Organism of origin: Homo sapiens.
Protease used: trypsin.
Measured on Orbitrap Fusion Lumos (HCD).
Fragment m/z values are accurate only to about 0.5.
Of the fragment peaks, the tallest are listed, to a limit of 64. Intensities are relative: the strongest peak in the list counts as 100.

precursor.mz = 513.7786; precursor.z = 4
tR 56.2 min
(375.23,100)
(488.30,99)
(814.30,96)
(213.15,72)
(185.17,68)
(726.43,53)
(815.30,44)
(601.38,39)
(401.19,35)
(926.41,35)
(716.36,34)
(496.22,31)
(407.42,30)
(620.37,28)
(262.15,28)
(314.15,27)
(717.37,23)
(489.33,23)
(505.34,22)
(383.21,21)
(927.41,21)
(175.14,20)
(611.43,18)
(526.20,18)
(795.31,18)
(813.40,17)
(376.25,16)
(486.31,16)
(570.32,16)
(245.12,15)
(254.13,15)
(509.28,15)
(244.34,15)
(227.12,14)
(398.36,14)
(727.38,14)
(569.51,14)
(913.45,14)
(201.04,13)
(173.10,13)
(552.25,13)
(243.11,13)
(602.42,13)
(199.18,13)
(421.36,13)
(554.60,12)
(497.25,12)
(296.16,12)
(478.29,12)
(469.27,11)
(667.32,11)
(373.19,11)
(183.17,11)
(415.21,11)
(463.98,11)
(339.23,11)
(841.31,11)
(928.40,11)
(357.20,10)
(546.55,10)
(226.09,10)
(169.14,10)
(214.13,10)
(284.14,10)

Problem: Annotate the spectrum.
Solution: y1 +R (175.14), y2 +S (262.15), y3 +L (375.23), y4 +L (488.30), y5 +I (601.38), y6 +D (716.36), y7 +P (813.40), y7^2 (407.42), b3^2 +DKT (173.10), b7^2 (398.36), b8 +M (926.41), b13^2 (726.43), y3-H2O (357.20), b2-H2O (226.09), b2-NH3 (227.12), b11-H2O^2 (611.43), y2-NH3 or y4^2 (245.12), b11^2 or y11-H2O^2 (620.37), precursor-H2O^4 (509.28), y3 M+1 (376.25), y4 M+1 (489.33), y5 M+1 (602.42), b8 M+1 (927.41)

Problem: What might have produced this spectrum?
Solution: DKTTIHVMPDTPDILLSR
Posterior probability: 90%

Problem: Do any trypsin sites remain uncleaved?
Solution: missed=1; after K2.